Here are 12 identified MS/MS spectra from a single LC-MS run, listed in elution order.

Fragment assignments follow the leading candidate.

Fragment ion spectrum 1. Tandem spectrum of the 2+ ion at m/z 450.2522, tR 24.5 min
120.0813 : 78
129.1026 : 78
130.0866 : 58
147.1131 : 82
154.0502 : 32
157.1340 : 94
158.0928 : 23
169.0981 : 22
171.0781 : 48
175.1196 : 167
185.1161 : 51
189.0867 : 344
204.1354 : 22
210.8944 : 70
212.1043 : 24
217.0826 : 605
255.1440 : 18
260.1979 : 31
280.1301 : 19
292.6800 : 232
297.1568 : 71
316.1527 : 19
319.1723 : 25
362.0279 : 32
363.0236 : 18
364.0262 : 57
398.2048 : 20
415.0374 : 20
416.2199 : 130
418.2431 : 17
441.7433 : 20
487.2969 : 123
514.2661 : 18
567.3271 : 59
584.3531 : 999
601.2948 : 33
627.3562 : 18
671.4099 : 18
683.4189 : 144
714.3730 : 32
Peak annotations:
175.1196  y1 +R
487.2969  y4 +AQI
584.3531  y5 +P
292.6800  y5++
683.4189  y6 +V
217.0826  b2 +SE
316.1527  b3 +V
158.0928  y1-NH3
567.3271  y5-NH3
189.0867  a2
441.7433  prec-NH3++
169.0981  int. PA
297.1568  int. PAQ
First choice: SEVPAQIR
Certainty: 99%

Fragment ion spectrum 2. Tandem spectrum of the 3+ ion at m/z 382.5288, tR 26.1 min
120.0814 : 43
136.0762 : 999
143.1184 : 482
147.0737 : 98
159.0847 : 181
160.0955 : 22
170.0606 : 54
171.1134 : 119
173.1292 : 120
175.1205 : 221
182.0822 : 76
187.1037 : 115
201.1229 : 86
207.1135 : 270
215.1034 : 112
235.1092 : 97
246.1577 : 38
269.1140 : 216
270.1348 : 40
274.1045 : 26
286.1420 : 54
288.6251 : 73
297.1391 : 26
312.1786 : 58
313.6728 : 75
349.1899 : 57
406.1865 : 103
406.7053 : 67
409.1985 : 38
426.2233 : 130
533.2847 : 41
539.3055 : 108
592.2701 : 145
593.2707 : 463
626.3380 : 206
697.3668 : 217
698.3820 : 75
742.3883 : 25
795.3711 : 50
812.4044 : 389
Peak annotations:
175.1205  y1 +R
312.1786  y2 +H
426.2233  y3 +N
539.3055  y4 +L
626.3380  y5 +S
313.6728  y5++
349.1899  y6++ +A
812.4044  y7 +D
406.7053  y7++
235.1092  b2 +YA
409.1985  y3-NH3
795.3711  y7-NH3
207.1135  a2
143.1184  int. AV-CO
171.1134  int. AV
173.1292  int. SL-CO
201.1229  int. SL
215.1034  int. VD
274.1045  int. DAS
286.1420  int. AVD
136.0762  immonium Y
First choice: YAVDASLNHR
Certainty: 99%

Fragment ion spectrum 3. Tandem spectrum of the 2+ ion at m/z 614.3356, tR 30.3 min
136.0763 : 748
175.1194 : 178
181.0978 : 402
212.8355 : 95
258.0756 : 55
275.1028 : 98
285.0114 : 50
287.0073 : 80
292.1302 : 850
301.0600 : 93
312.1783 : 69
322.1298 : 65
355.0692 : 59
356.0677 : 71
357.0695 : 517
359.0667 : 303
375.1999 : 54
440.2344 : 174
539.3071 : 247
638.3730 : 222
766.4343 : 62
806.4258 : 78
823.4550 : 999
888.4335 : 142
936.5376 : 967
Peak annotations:
175.1194  y1 +R
312.1783  y2 +H
440.2344  y3 +Q
539.3071  y4 +V
638.3730  y5 +V
766.4343  y6 +Q
823.4550  y7 +G
936.5376  y8 +I
292.1302  b2 +YQ
806.4258  y7-NH3
275.1028  b2-NH3
136.0763  immonium Y
First choice: YQIGQVVQHR
Certainty: 99%

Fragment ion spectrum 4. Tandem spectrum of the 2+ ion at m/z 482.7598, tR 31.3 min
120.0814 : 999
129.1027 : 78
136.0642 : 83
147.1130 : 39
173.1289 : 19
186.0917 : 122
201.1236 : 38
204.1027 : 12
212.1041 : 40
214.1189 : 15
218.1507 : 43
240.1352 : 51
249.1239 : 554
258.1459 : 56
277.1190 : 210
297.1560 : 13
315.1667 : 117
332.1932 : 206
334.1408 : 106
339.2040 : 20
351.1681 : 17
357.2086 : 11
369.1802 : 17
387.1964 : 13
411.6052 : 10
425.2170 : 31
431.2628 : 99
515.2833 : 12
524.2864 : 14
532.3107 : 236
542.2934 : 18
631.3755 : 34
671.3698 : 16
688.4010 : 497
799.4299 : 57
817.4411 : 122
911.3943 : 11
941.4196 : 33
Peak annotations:
147.1130  y1 +K
218.1507  y2 +A
332.1932  y3 +N
431.2628  y4 +V
532.3107  y5 +T
631.3755  y6 +V
688.4010  y7 +G
817.4411  y8 +E
277.1190  b2 +FE
334.1408  b3 +G
129.1027  y1-H2O
201.1236  y2-NH3
315.1667  y3-NH3
515.2833  y5-NH3
258.1459  y5-NH3++
671.3698  y7-NH3
799.4299  y8-H2O
249.1239  a2
214.1189  int. VN
120.0814  immonium F
First choice: FEGVTVNAK
Certainty: 99%

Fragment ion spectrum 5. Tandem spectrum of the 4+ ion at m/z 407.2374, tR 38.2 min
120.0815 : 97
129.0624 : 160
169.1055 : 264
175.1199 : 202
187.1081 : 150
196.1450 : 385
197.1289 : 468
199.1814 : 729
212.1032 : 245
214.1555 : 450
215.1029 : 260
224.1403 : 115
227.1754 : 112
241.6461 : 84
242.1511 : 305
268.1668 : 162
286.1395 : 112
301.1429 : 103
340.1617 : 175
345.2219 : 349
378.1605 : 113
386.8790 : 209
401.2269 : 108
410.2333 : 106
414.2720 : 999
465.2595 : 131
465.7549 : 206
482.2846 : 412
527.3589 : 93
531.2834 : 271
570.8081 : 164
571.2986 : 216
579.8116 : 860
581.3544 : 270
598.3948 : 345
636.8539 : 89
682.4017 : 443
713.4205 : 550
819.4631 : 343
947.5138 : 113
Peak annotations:
175.1199  y1 +R
345.2219  y3 +GL
482.2846  y4 +H
241.6461  y4++
581.3544  y5 +V
682.4017  y6 +T
819.4631  y7 +H
410.2333  y7++
947.5138  y8 +Q
531.2834  y9++ +N
579.8116  y10++ +P
386.8790  y10+++
227.1754  b2 +II
465.2595  y4-NH3
401.2269  y7-H2O++
465.7549  y8-NH3++
570.8081  y10-H2O++
571.2986  y10-NH3++
199.1814  a2
212.1032  int. PN
214.1555  int. IQ-CO
242.1511  int. IQ
340.1617  int. PNQ
First choice: IIQLPNQHTVHGLR
Certainty: 99%

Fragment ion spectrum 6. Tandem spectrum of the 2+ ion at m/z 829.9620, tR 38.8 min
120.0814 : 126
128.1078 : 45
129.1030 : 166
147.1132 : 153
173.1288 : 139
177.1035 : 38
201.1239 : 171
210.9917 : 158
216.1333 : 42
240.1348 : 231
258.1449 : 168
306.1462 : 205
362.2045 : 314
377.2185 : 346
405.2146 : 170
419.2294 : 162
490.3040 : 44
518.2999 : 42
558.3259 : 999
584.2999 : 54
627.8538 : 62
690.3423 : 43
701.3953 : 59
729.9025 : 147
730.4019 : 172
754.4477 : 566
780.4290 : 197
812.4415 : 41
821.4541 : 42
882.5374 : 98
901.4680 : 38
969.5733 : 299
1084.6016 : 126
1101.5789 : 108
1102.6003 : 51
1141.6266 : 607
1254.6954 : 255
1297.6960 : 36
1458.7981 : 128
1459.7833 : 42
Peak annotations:
147.1132  y1 +K
362.2045  y3 +SQ
558.3259  y5 +PV
754.4477  y7 +PV
882.5374  y8 +K
969.5733  y9 +S
1084.6016  y10 +D
1141.6266  y11 +G
1254.6954  y12 +L
627.8538  y12++
701.3953  y13++ +F
1458.7981  y14 +G
729.9025  y14++
780.4290  y15++ +T
201.1239  b2 +VT
258.1449  b3 +G
405.2146  b4 +F
518.2999  b5 +L
690.3423  b7 +GD
129.1030  y1-H2O
240.1348  b3-H2O
173.1288  a2
377.2185  a4
490.3040  a5
821.4541  prec-NH3++
216.1333  int. SK
306.1462  int. TGF
419.2294  int. TGFL
120.0814  immonium F
730.4019  y14++ 13C
First choice: VTGFLGDSKPVPVSQK
Certainty: 99%

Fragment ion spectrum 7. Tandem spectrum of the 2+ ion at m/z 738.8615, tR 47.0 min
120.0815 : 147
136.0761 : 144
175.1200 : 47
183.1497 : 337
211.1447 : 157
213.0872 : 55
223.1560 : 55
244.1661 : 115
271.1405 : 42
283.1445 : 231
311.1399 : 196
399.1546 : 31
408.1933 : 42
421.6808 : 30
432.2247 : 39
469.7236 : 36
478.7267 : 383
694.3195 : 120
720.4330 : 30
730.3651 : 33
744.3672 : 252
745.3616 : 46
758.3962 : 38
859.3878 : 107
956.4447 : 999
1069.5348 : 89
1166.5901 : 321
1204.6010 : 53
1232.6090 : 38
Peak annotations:
175.1200  y1 +R
744.3672  y7
859.3878  y8 +D
956.4447  y9 +P
478.7267  y9++
1069.5348  y10 +L
1166.5901  y11 +P
311.1399  b2 +FY
408.1933  b3 +P
421.6808  y8-NH3++
469.7236  y9-H2O++
283.1445  a2
183.1497  int. PL-CO
211.1447  int. PL
213.0872  int. PD
120.0815  immonium F
136.0761  immonium Y
First choice: FYPLPDGTANPER
Certainty: 99%

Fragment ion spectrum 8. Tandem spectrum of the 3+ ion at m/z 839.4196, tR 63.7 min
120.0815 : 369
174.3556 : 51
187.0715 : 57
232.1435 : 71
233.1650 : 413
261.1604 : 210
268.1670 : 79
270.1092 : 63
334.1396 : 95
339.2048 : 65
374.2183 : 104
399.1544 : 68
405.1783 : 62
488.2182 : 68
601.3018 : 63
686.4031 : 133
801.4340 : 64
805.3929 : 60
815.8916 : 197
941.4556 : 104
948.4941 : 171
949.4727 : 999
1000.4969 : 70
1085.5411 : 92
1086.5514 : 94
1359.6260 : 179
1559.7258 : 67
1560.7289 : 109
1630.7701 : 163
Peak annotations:
232.1435  y2 +GR
374.2183  y4 +AA
686.4031  y7 +QAI
801.4340  y8 +D
948.4941  y9 +F
1085.5411  y10 +H
1359.6260  y12 +NC[Carbamidomethyl]
1559.7258  y14 +SL
1630.7701  y15 +A
815.8916  y15++
949.4727  y18++ +PGI
261.1604  b2 +IF
601.3018  b6-H2O
233.1650  a2
187.0715  int. AD
268.1670  int. PGI
334.1396  int. FAD
339.2048  int. PGIA
405.1783  int. FADA
120.0815  immonium F
1086.5514  y10 13C
1560.7289  y14 13C
First choice: IFADATPGIASLNC[Carbamidomethyl]HFDQAIAAGR
Certainty: 90%

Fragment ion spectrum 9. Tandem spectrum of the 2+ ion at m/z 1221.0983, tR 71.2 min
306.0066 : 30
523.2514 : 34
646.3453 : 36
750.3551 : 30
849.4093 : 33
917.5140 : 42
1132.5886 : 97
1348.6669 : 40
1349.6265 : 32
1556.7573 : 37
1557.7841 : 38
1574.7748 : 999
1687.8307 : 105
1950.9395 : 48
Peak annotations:
646.3453  y6
917.5140  y9 +SAL
1132.5886  y12 +SGA
1348.6669  y14 +SE
1574.7748  y16 +PE
1687.8307  y17 +L
1556.7573  y16-H2O
849.4093  b8-H2O
First choice: FSGTVDFLPESESGASALSEALAR
Certainty: 90%

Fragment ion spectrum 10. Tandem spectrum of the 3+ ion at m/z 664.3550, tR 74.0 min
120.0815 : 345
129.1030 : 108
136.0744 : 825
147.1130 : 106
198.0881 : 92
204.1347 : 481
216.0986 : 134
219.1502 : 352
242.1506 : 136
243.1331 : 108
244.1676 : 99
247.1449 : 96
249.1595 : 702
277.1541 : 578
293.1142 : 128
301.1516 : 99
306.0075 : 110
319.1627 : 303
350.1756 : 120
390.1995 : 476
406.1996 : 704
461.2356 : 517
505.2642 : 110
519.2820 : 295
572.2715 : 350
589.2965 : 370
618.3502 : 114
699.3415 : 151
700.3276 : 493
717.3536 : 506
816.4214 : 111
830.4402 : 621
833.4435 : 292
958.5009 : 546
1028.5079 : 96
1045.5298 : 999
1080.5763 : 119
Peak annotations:
147.1130  y1 +K
204.1347  y2 +G
319.1627  y3 +D
390.1995  y4 +A
461.2356  y5 +A
589.2965  y6 +Q
717.3536  y7 +Q
830.4402  y8 +L
958.5009  y10 +GA
1045.5298  y11 +S
277.1541  b2 +LY
406.1996  b3 +E
519.2820  b4 +L
618.3502  b5 +V
833.4435  b7 +NT
129.1030  y1-H2O
301.1516  y3-H2O
572.2715  y6-NH3
699.3415  y7-H2O
700.3276  y7-NH3
350.1756  y7-H2O++
1028.5079  y11-NH3
816.4214  b7-NH3
249.1595  a2
198.0881  int. NT-H2O
216.0986  int. NT
242.1506  int. LQ
243.1331  int. EL
293.1142  int. YE
505.2642  int. YELV
136.0744  immonium Y
First choice: LYELVNTLSGALQQAADGK
Certainty: 99%

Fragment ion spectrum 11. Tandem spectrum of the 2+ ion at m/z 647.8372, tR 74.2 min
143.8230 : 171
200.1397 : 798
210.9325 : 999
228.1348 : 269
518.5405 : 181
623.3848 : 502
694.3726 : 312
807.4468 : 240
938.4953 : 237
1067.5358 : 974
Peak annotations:
694.3726  y6
807.4468  y7 +L
938.4953  y8 +M
1067.5358  y9 +E
228.1348  b2 +NI
200.1397  a2
First choice: NIEMLAGIFMR
Certainty: 90%

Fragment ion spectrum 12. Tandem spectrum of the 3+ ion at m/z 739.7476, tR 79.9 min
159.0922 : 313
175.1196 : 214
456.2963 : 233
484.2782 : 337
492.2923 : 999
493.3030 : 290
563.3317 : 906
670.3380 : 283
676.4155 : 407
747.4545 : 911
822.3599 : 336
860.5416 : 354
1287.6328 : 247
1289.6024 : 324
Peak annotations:
175.1196  y1 +R
492.2923  y4 +GLF
563.3317  y5 +A
676.4155  y6 +L
747.4545  y7 +A
860.5416  y8 +L
484.2782  b5
First choice: EGLALINGTQTSTALALAGLFR
Certainty: 90%

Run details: Sample species: Brucella abortus. Sample details: strain: 104-M; material: cells. Digest: trypsin. The mass spectrometer used for acquisition was Q Exactive.